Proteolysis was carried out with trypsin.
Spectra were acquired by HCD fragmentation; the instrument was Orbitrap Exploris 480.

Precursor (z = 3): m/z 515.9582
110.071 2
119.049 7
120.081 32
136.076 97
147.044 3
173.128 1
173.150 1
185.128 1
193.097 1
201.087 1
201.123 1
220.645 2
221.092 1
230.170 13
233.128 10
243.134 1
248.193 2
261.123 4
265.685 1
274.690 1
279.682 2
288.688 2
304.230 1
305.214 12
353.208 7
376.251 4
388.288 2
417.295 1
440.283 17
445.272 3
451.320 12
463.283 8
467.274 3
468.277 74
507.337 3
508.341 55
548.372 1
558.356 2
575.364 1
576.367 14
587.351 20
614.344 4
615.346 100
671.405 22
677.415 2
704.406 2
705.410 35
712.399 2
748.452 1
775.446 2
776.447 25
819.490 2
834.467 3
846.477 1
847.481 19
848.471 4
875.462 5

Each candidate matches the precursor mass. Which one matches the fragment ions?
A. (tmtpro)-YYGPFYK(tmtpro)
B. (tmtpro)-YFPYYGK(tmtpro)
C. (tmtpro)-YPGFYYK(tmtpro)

B
Tally of matched b and y ions: 2 for A, 8 for B and 2 for C.

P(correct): 99%
What each peak is:
mz,ion
451.320,y1 +K(tmtpro)
508.341,y2 +G
671.405,y3 +Y
834.467,y4 +Y
468.277,b1 +(tmtpro)-Y
615.346,b2 +F
712.399,b3 +P
875.462,b4 +Y
440.283,a1
587.351,a2
193.097,int. YG-CO
221.092,int. YG
233.128,int. PY-CO
261.123,int. PY
120.081,imm F
136.076,imm Y
305.214,tag ion